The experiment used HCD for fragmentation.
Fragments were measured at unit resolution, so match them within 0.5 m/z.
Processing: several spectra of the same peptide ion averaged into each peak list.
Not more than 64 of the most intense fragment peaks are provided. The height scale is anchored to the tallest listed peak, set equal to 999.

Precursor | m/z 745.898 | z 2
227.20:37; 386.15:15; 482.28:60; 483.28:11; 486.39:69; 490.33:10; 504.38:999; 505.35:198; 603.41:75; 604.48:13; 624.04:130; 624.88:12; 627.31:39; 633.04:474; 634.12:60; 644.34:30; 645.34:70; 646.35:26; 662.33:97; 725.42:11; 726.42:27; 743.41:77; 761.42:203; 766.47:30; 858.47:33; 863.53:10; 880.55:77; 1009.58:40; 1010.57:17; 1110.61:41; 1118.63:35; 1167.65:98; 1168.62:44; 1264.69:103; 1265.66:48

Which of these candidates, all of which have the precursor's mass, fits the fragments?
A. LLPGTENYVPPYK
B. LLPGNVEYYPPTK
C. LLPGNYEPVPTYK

Answer: A

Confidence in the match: very strong
Annotation:
ion	m/z
b2	227.20
b5	482.28
b5 isotope	483.28
y4-H2O	486.39
y4	504.38
y5	603.41
y5 isotope	604.48
y11-H2O²⁺	624.04
y11²⁺	633.04
b7	725.42
y6	766.47
y7-NH3	863.53
y7	880.55
y8	1009.58
y8 isotope	1010.57
y9	1110.61
y10	1167.65
y10 isotope	1168.62
y11	1264.69
y11 isotope	1265.66